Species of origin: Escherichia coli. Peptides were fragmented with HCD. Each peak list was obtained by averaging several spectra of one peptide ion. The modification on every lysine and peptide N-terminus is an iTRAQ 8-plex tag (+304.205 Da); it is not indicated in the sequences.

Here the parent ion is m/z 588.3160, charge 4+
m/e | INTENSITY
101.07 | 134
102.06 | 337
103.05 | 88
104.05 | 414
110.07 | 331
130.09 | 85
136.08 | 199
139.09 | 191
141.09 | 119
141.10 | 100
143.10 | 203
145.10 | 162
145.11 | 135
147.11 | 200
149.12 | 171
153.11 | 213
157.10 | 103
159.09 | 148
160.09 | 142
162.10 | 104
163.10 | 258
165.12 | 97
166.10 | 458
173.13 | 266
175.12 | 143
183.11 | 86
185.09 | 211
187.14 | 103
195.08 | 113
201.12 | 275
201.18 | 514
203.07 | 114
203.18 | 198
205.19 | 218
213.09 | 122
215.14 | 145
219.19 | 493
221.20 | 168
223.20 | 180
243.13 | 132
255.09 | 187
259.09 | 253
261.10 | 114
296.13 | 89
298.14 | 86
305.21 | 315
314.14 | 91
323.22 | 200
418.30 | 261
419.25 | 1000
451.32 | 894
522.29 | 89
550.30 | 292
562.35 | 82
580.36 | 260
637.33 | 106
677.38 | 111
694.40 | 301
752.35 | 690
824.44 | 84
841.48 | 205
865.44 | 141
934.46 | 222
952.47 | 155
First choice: NMSDLSLETTLFNEK [0.99]
Chemical formula: C88[13C]14H168N24[15N]2O34S | Calculated mass: 2349.2347 Da | Bond coverage: 10 of 14 | From protein: L-lactate dehydrogenase (lldD, P33232) | Protein positions: 54-68
Labelled peaks: 102.06: E immonium, 104.05: M immonium, 305.21: intact tag, 419.25: b1, 451.32: y1, 522.29: a2, 550.30: b2, 562.35: y2-18, 580.36: y2, 637.33: b3, 677.38: y3-17, 694.40: y3, 752.35: b4, 824.44: y4-17, 841.48: y4, 865.44: b5, 934.46: b6-18, 952.47: b6